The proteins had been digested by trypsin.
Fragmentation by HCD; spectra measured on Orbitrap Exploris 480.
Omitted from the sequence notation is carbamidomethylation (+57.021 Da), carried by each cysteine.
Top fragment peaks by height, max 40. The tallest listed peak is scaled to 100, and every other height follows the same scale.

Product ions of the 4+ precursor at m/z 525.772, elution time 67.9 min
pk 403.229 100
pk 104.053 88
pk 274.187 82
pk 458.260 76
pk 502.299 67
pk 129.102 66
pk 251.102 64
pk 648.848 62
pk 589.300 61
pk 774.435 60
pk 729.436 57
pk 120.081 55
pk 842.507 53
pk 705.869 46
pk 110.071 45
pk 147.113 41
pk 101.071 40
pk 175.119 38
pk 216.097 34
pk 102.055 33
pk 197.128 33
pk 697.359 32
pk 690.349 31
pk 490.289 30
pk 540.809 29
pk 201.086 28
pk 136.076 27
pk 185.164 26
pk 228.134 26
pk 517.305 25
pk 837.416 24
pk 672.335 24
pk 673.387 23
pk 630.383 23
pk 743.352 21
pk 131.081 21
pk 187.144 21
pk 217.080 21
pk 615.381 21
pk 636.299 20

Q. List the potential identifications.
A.
#1 KLSEMTNSETHLNIVEVR [0.99]

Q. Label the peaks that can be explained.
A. 102.055: immonium E | 104.053: immonium M | 110.071: immonium H | 175.119: y1 | 216.097: internal TN | 217.080: internal SE | 228.134: internal LN | 274.187: y2 | 403.229: y3 | 458.260: b4 | 490.289: y8++ | 502.299: y4 | 540.809: y9++ | 589.300: b5 | 615.381: y5 | 648.848: y11++ | 672.335: b6-H2O | 690.349: b6 | 697.359: y12-NH3++ | 705.869: y12++ | 743.352: b13++ | 842.507: y7

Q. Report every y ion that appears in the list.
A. y1, y2, y3, y4, y5, y7, y8, y9, y11 and y12.